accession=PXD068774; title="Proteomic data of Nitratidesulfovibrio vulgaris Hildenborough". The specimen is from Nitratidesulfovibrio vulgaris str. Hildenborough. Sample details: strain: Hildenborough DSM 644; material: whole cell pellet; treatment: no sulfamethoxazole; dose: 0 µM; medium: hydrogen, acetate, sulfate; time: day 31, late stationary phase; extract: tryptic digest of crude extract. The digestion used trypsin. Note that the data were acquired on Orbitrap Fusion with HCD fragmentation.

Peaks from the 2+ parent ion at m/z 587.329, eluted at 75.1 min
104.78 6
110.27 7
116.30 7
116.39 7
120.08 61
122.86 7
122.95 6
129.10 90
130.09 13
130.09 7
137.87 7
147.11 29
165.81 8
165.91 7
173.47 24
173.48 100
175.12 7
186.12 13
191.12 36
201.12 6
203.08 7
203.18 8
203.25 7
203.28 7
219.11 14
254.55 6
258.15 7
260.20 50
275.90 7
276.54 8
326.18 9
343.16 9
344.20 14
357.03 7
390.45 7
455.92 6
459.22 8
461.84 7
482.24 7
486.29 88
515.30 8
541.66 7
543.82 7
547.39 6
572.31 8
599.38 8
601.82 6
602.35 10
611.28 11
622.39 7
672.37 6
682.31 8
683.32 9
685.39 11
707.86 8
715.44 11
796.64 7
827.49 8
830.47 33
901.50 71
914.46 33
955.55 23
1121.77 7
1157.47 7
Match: SGKADILNDIK
Estimated confidence: 0.99
Modified residues: none
Elemental formula: C50H88N14O18
Cleavages seen: 9 of 10
From protein: ATP synthase subunit alpha (atpA, Q72E02)
Residues: 466-476
Species: Nitratidesulfovibrio vulgaris
Stretches of unproven order: N8-D9
Ion assignments:
mz,ion
129.10,y1-H2O
901.50,y8
260.20,y2
914.46,b9
830.47,y7
147.11,y1
344.20,b4
130.09,y1-NH3
685.39,b7
715.44,y6
602.35,y5
326.18,b4-H2O
343.16,int LND
459.22,b5
515.30,y9^2
572.31,b6
543.82,y10^2